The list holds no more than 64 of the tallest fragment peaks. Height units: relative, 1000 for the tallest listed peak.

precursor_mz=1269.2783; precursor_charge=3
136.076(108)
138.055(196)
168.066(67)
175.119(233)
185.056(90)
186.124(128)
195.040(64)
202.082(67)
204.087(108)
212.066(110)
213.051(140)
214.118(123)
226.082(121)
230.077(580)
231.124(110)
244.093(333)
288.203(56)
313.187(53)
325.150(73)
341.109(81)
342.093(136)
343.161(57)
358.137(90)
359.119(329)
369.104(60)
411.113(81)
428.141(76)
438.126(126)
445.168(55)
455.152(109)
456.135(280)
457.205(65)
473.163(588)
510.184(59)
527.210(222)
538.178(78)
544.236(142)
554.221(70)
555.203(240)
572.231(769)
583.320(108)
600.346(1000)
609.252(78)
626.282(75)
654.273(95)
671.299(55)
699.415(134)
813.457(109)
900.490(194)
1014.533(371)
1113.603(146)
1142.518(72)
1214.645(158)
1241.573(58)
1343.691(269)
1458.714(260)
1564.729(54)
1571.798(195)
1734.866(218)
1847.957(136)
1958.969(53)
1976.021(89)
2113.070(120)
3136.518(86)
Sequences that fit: {"DNENVVGEYSSELEKHQLYIDETVNSNVPTNIR": "firm, 99%"}
PTMs: none | Formula: C162H253N45O61 | Precursor mass error: +1.4 ppm | Explained intensity: 83% | Cleavages seen: 21 of 32 | From protein: Fibrinogen beta chain (FGB, F6PH38) | Order taken from the database: D1-N2, G7-K15, P29-N31
Peaks accounted for:
y5	600.346
b5	572.231
b4	473.163
b2	230.077
y9	1014.533
internal NE	244.093
b3	359.119
b4-NH3	456.135
y12	1343.691
y13	1458.714
b5-NH3	555.203
y1	175.119
y15	1734.866
y14	1571.798
y8	900.490
y11	1214.645
y10	1113.603
a5	544.236
b2-NH3	213.051
b3-NH3	342.093
y16	1847.957
y6	699.415
internal NV-CO	186.124
internal NV	214.118
internal NE-H2O	226.082
y18	2113.070
b2-H2O	212.066
y7	813.457
b4-H2O	455.152
y5-NH3	583.320
imm. Y	136.076
b6-NH3	654.273
internal NEN	358.137
y17	1976.021
b3-H2O	341.109
internal ENV-H2O	325.150
b5-H2O	554.221
a2	202.082
internal NENV	457.205
internal ENV	343.161
y2	288.203
a4	445.168
b6	671.299
internal NVV	313.187
y17-NH3	1958.969

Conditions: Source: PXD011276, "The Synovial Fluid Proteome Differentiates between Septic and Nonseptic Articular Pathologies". Sample source (organism): Equus caballus. The sample: material: synovial fluid; health: osteoarthritis; extract: ProteoMiner low-abundance protein enrichment, on-bead tryptic digest. Digest: trypsin. Spectra were acquired on Q Exactive.